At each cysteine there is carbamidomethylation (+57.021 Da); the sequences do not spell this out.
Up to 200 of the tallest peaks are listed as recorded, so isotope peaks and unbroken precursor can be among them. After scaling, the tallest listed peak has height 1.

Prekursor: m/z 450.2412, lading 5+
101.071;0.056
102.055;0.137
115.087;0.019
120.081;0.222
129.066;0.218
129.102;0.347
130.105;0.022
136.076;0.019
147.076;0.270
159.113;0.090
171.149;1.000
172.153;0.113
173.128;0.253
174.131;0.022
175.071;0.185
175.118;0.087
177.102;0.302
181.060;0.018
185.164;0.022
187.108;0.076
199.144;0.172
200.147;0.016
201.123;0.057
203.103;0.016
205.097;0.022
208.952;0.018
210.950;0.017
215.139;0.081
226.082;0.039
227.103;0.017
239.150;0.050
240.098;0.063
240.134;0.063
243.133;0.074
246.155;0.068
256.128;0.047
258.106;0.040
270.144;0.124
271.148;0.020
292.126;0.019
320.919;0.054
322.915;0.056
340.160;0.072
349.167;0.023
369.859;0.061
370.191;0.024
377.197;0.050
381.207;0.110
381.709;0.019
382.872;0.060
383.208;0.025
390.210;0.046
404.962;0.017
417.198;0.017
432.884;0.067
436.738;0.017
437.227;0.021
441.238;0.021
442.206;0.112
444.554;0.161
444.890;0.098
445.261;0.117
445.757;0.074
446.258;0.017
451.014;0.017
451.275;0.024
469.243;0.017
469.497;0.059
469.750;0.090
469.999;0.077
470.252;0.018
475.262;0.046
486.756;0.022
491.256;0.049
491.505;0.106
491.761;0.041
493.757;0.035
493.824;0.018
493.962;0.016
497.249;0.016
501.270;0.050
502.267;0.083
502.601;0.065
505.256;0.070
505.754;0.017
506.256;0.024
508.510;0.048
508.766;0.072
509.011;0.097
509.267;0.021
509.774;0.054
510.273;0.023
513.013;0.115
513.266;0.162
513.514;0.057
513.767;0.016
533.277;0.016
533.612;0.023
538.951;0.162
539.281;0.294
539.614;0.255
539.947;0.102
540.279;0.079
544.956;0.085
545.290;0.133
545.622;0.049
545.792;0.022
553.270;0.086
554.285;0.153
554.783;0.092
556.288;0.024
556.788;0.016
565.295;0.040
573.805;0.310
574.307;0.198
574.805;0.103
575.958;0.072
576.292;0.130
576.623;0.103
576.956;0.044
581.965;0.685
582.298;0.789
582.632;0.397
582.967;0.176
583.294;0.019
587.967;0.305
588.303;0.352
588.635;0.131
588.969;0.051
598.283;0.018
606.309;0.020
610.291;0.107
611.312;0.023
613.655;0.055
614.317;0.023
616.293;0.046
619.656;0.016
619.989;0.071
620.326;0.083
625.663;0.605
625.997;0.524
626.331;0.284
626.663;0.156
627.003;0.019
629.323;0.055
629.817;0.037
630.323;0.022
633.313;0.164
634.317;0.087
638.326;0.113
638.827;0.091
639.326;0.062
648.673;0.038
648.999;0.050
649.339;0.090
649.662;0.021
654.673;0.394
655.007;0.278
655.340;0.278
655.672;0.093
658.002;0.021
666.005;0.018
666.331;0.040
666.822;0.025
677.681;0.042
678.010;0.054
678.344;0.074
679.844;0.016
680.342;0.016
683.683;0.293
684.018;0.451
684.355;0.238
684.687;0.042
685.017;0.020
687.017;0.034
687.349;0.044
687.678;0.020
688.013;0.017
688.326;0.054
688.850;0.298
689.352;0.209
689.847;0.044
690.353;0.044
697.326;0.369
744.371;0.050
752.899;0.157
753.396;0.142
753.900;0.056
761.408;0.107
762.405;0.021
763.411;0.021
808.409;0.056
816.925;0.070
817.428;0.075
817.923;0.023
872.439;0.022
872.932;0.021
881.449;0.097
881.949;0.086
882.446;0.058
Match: VVSSIEQKTEGAEKKQQMAR
How sure: very strong
Next best: none close
PTMs: none
Monoisotopic mass: 2246.1689 Da
Share of listed intensity explained: 55%
From protein: 14-3-3 protein zeta/delta (YWHAZ, P63104)
Observed mass: 2246.170 Da
Order not shown by the fragments: A12-E13
Interpreted peaks: y1 at 175.118, y2 at 246.155, y3 at 377.197, y4 at 505.256, y5 at 633.313, y6 at 761.408, y6++ at 381.207, y9++ at 545.290, y10++ at 573.805, y10+++ at 382.872, y11++ at 638.326, y12++ at 688.850, y13++ at 752.899, y13+++ at 502.267, y14++ at 816.925, y14+++ at 544.956, y15++ at 881.449, y15+++ at 587.967, y16+++ at 625.663, y17+++ at 654.673, y18+++ at 683.683, b2 at 199.144, b13++ at 679.844, y7-NH3++ at 436.738, y10-NH3++ at 565.295, y11-H2O++ at 629.323, y11-NH3++ at 629.817, y14-NH3++ at 808.409, y15-H2O++ at 872.439, a2 at 171.149, GA internal at 129.066, SS-CO internal at 147.076, VS-CO internal at 159.113, SI-CO internal at 173.128, SS internal at 175.071, VS internal at 187.108, SI internal at 201.123, IE-CO internal at 215.139, EQ-H2O internal at 240.098, IE internal at 243.133, EQ internal at 258.106, SSIE internal at 417.198, immonium Q at 101.071, immonium E at 102.055, a2 isotope at 172.153, SI-CO internal isotope at 174.131, b2 isotope at 200.147, y6++ isotope at 381.709, y10+++ isotope at 383.208, y13+++ isotope at 502.601, y4 isotope at 506.256, y9++ isotope at 545.792, y10++ isotope at 574.307, y10++ 2nd isotope at 574.805, y15+++ isotope at 588.303, y15+++ 2nd isotope at 588.635, y15+++ 3rd isotope at 588.969, y16+++ isotope at 625.997, y16+++ 2nd isotope at 626.331, y16+++ 3rd isotope at 626.663, y11-NH3++ isotope at 630.323, y5 isotope at 634.317, y11++ isotope at 638.827, y11++ 2nd isotope at 639.326, y17+++ isotope at 655.007, y17+++ 2nd isotope at 655.340, y17+++ 3rd isotope at 655.672, b13++ isotope at 680.342, y18+++ isotope at 684.018, y18+++ 2nd isotope at 684.355, y18+++ 3rd isotope at 684.687, y12++ isotope at 689.352, y12++ 2nd isotope at 689.847, y12++ 3rd isotope at 690.353, y13++ isotope at 753.396, y13++ 2nd isotope at 753.900, y6 isotope at 762.405, y6 2nd isotope at 763.411, y14++ isotope at 817.428, y14++ 2nd isotope at 817.923, y15++ isotope at 881.949, y15++ 2nd isotope at 882.446
Apparently also in the isolation window: GFSGYNTR (2+, m/z 451.21): b2 at 205.097, b3 at 292.126, y3 at 390.210, y4 at 553.270, y5 at 610.291, y6 at 697.326

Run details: Sampled organism(s): Homo sapiens. Sample conditions: clinical group: acute myeloid leukemia; method: Q Exactive LC-MS/MS. The proteins had been digested by trypsin. Fragmentation | HCD.